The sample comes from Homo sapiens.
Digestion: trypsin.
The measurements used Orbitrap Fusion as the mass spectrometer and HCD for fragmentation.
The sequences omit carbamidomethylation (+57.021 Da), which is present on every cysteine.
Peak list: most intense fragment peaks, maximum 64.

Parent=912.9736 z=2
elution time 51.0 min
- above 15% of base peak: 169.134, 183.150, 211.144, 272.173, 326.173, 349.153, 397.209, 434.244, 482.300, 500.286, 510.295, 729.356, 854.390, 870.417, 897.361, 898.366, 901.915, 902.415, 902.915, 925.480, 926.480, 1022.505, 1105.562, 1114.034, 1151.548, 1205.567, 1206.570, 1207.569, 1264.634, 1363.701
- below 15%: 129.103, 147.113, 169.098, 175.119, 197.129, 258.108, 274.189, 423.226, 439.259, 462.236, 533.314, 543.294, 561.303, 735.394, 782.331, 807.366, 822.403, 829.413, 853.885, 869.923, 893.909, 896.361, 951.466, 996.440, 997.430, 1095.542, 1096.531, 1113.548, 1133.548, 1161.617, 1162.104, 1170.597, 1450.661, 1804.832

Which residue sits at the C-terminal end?
Lysine, symbol K.

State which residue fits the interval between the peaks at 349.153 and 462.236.
Taking the difference yields 113.083, in agreement with leucine or isoleucine (L/I), residue mass 113.084.

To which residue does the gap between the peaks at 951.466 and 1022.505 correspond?
The residue matching the gap of 71.039 is alanine (A), residue mass 71.037.

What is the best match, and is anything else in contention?
GSFGIVIEATDKETETK
Confidence: 99%
Not ruled out: none in contention

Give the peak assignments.
y1-H2O = 129.103, y1 = 147.113, b4 = 349.153, a5 = 434.244, b5 = 462.236, a6 = 533.314, b6-H2O = 543.294, b6 = 561.303, y6 = 735.394, y8 = 951.466, y9 = 1022.505, y10-H2O = 1133.548, y10 = 1151.548, y11 = 1264.634, y12 = 1363.701
Further peaks fit a co-eluting peptide: EGAAPGAARPTAPNAQTPSHLGATLPVGQPVGGDPEVR/4 at m/z 911.72, with y1 = 175.119, b3 = 258.108, y2 = 274.189, y4 = 500.286, y7 = 729.356, y9 = 925.480